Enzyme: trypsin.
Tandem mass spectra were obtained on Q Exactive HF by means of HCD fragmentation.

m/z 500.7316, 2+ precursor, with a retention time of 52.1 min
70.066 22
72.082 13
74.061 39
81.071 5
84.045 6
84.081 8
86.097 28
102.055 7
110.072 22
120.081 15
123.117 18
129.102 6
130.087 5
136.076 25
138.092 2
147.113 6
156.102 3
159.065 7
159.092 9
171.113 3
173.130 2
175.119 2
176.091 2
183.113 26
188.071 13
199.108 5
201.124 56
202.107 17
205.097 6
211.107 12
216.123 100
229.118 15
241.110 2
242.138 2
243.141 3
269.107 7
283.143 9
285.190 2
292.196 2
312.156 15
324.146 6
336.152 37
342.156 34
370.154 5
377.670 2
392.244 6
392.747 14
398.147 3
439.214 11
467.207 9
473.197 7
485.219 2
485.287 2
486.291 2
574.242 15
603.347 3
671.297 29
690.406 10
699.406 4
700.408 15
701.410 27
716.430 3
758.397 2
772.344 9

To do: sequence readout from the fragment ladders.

A neutral mass of 999.449 Da follows from the precursor at m/z 500.7316 with charge 2+.

The y series is read from the C-terminus and starts from water plus a proton (19.018):
y1 205.097: +186.079 = W
y2 342.156: +137.059 = H
y3 473.197: +131.041 = M
y4 574.242: +101.045 = T
y5 671.297: +97.055 = P
y6 772.344: +101.047 = T
Remainder from the last y ion to MH+: 228.11 = perhaps D + L/I, or E + V, or M + P (order unknown)

The steps fix <gap 228.11>TPTMHW, where a mass stands for residues that they leave open.

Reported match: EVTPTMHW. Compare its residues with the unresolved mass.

Gap 228.11 -> EV (228.111)
The whole peptide comes to 999.448 Da, against 999.449 measured.

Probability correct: 99%
Interpreted peaks:
  201.12 a2
  74.06 imm(T)
  336.15 y5^2
  342.16 y2
  671.30 y5
  70.07 imm(P)
  110.07 imm(H)
  229.12 b2
  312.16 b3-H2O
  574.24 y4
  72.08 imm(V)
  211.11 b2-H2O
  159.09 imm(W)
  467.21 internal PTMH
  772.34 y6
  102.06 a1
  473.20 y3
  205.10 y1
  324.15 y2-H2O
  84.05 imm(E-H2O)
  370.15 internal TMH
  377.67 y6-H2O^2